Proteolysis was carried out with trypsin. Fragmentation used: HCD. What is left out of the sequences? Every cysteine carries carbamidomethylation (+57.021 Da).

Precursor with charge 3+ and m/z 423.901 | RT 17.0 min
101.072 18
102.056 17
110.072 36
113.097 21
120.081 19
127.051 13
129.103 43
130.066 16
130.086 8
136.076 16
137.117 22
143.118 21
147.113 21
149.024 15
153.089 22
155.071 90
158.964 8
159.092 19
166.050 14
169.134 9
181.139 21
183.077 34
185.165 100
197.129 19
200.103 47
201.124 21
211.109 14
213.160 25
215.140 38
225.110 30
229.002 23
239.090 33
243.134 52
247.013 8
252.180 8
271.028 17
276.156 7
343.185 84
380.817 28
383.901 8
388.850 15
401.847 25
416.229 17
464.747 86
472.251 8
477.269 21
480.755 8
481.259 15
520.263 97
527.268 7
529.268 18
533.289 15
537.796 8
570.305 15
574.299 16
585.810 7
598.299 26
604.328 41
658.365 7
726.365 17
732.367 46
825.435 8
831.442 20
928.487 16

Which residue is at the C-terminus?
That is lysine (K).

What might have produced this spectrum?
{"VIEPVGNREEK": "99%"}

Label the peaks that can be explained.
102.056  imm. E
129.103  y1-H2O
130.086  y1-NH3
147.113  y1
185.165  a2
213.160  b2
276.156  y2
464.747  y8++
520.263  y9-H2O++
529.268  y9++
585.810  y10++
732.367  y6
831.442  y7
928.487  y8

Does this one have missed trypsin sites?
Yes, 1: after R8.